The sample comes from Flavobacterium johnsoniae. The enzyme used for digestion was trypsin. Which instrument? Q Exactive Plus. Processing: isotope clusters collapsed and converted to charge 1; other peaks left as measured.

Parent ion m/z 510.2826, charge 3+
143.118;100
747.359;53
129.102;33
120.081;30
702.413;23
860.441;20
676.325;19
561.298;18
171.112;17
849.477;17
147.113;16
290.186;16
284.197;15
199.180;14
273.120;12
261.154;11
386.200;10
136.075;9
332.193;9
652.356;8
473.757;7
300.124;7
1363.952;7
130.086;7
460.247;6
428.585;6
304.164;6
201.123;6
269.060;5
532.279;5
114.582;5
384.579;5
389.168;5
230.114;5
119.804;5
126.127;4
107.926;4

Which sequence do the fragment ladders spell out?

Converting the precursor at m/z 510.2826 (3+) to neutral mass gives 1527.826 Da.

The y series is read from the C-terminus and starts from water plus a proton (19.018):
y1 147.113: +128.095 = K
y2 261.154: +114.041 = N
y3 332.193: +71.039 = A
y4 460.247: +128.054 = Q
y5 561.298: +101.051 = T
y6 676.325: +115.027 = D
y7 747.359: +71.034 = A
y8 860.441: +113.082 = L/I
Beyond the last y ion, up to the whole peptide (MH+): 668.39 = residues not identified by this step

Reading from the N-terminal end, the b series starts at a proton (1.007):
b2 171.112: +170.105 = a gap that could be A + V, or G + L/I
b3 284.197: +113.085 = L/I

From b 284.197, y 860.441 and the neutral mass: 385.20 = residues not identified by this step

These steps get as far as [gap 170.105]L[gap 385.20]LADTQANK, leaving the gaps open. L stands for leucine or isoleucine, which have the same mass.

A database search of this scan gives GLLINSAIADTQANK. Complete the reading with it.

Gap 170.105 -> GL (170.106)
Gap 385.20 -> INSA (385.196)
Its calculated mass is 1527.826 Da, and the precursor gives 1527.826.

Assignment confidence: confident
Labelled peaks: 143.118 is a2, 747.359 is y7, 129.102 is y1-18, 860.441 is y8, 676.325 is y6, 561.298 is y5, 171.112 is b2, 147.113 is y1, 284.197 is b3, 273.120 is NSA internal, 261.154 is y2, 386.200 is INSA internal, 332.193 is y3, 652.356 is b7-17, 130.086 is y1-17, 460.247 is y4, 230.114 is TQ internal